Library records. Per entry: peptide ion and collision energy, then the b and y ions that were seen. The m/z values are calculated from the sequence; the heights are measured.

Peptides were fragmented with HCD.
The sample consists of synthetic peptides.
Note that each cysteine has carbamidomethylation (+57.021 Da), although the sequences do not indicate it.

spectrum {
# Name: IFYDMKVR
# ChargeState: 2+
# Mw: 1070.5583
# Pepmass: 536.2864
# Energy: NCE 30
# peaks
175.119 : 800 (y1)
261.160 : 2500 (b2)
274.187 : 400 (y2)
324.679 : 200 (y5++)
402.282 : 500 (y3)
406.210 : 2600 (y6++)
479.744 : 3701 (y7++)
533.323 : 2300 (y4)
648.350 : 3200 (y5)
811.413 : 9999 (y6)
958.482 : 3300 (y7)
}

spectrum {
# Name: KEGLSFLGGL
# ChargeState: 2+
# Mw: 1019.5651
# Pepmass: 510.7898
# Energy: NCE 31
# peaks
132.102 : 9999 (y1)
189.123 : 8398 (y2)
246.145 : 4599 (y3)
258.145 : 800 (b2)
315.166 : 300 (b3)
359.229 : 1500 (y4)
388.221 : 400 (b7++)
416.732 : 400 (b8++)
428.250 : 1300 (b4)
445.243 : 100 (b9++)
506.297 : 300 (y5)
515.282 : 900 (b5)
593.329 : 200 (y6)
662.351 : 5497 (b6)
775.435 : 5000 (b7)
832.456 : 3200 (b8)
889.478 : 4299 (b9)
}

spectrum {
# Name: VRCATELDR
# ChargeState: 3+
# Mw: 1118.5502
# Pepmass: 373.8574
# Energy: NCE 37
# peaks
175.119 : 9999 (y1)
202.119 : 100 (y3++)
208.607 : 900 (b3++)
256.177 : 3798 (b2)
290.146 : 4599 (y2)
294.650 : 200 (b5++)
403.230 : 6000 (y3)
416.207 : 4399 (b3)
487.245 : 1899 (b4)
510.748 : 100 (y8++)
532.273 : 3401 (y4)
588.292 : 600 (b5)
633.320 : 700 (y5)
717.335 : 300 (b6)
}

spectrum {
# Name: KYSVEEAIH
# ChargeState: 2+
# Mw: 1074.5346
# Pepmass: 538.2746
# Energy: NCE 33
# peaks
156.077 : 9999 (y1)
269.161 : 1600 (y2)
292.166 : 800 (b2)
340.198 : 800 (y3)
379.198 : 200 (b3)
469.241 : 500 (y4)
478.266 : 200 (b4)
598.283 : 600 (y5)
607.309 : 100 (b5)
697.352 : 400 (y6)
736.351 : 200 (b6)
784.384 : 1899 (y7)
807.388 : 700 (b7)
920.472 : 400 (b8)
947.447 : 1100 (y8)
}

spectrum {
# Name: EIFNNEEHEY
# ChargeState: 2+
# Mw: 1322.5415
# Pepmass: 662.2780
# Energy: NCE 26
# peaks
182.081 : 1300 (y1)
243.134 : 3100 (b2)
448.183 : 2400 (y3)
541.215 : 3300 (y8++)
577.225 : 1999 (y4)
706.268 : 1999 (y5)
820.311 : 3501 (y6)
934.354 : 5200 (y7)
1081.422 : 9999 (y8)
}